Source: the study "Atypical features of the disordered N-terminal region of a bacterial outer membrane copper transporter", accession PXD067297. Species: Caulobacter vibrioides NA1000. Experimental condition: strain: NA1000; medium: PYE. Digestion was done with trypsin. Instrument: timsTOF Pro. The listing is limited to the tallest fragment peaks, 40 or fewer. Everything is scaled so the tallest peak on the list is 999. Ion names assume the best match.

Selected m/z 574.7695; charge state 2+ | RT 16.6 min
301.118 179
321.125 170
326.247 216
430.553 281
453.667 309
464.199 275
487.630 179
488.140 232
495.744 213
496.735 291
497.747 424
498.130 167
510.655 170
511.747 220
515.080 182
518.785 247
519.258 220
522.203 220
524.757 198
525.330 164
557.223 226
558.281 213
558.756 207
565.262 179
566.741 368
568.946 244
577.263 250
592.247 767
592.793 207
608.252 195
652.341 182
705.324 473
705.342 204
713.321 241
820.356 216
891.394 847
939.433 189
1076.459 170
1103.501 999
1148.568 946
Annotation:
| m/z | ion |
|---|---|
| 464.199 | y3 |
| 592.247 | y4 |
| 705.342 | y5 |
| 820.356 | y6 |
| 891.394 | y7 |
| 495.744 | y8++ |
Best candidate: SAVADIQEC(cam)R (99%)
Elemental formula: C45H77N15O18S | Protein match: Glutamine synthetase (glnA3, A0A0H3CCN7) | Protein positions: 3-12 | Precursor neutral mass: 1147.524 Da